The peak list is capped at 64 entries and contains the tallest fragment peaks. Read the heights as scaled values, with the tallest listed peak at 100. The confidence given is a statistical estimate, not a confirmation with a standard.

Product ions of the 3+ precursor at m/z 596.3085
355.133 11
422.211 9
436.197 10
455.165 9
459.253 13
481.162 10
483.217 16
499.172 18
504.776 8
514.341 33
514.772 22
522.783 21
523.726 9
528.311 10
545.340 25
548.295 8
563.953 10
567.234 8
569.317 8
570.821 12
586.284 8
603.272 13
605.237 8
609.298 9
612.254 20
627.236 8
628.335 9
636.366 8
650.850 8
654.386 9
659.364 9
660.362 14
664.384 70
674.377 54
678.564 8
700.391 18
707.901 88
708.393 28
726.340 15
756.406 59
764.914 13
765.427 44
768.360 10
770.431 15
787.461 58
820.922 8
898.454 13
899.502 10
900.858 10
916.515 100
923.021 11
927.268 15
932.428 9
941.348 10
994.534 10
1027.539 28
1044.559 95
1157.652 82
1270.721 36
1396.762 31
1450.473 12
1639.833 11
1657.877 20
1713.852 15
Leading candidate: EENSGLLQELEELRK (confidence 99%)
Calculated monoisotopic mass: 1785.9109 Da; Mass error: -4.0 ppm; Share of listed intensity explained: 63%; Source protein: CAP-Gly domain-containing linker protein 1 (CLIP1, P30622)
Identified fragments:
y4: 545.340
y5: 674.377
y6: 787.461
y7: 916.515
y8: 1044.559
y8 2+: 522.783
y9: 1157.652
y10: 1270.721
y11 2+: 664.384
y12 2+: 707.901
y13 2+: 764.914
y14: 1657.877
b14 2+: 820.922
y4-NH3: 528.311
y6-NH3: 770.431
y8-NH3: 1027.539
y9-NH3 2+: 570.821
y12-H2O: 1396.762
y13-NH3 2+: 756.406
y14-H2O: 1639.833
b5-H2O: 499.172
b6-H2O: 612.254
b7-NH3: 726.340

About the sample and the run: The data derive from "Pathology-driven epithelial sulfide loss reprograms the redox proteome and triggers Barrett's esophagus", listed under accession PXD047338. Taxonomy: Homo sapiens. Experimental condition: material: esophageal biopsy. The protein sample was treated with trypsin for digestion. The instrument used was timsTOF Pro 2.